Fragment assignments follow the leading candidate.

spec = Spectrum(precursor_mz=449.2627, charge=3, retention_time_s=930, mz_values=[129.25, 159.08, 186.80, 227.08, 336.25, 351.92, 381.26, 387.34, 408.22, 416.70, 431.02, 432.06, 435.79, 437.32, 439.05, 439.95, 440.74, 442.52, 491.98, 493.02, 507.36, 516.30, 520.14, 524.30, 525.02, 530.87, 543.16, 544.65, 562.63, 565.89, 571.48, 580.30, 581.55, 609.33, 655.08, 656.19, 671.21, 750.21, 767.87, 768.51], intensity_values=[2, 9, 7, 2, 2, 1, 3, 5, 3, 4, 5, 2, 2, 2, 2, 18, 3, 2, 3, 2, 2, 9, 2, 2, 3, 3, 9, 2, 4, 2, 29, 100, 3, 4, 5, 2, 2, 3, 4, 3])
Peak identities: 516.30: y9++, 580.30: y10++, 159.08: a2+, 571.48: y10-H2O++ or b10++
Proposed peptide: SVQEEIIKKSGK
Chance of being right: 85%
Modifications: none | Error: +3.7 ppm | Matched intensity: 54% | Cleavages seen: 2 of 11 | Protein: Elongation factor G (fusA, A0A2T5IP98) | Position in protein: 681-692 | Protein's organism: Trichococcus patagoniensis | Precursor neutral mass: 1344.766 Da

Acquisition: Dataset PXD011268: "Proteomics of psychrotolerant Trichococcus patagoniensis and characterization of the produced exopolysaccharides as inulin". Species: Trichococcus patagoniensis. Recorded for this sample: strain: DSM 18806T; material: cells; treatment: growth at 0 °C; extract: French press lysate, in-gel tryptic digest; fraction: gel slice b. Protease: trypsin. Instrument: LTQ Orbitrap, CID. Fragments were measured at unit resolution, so match them within 0.5 m/z.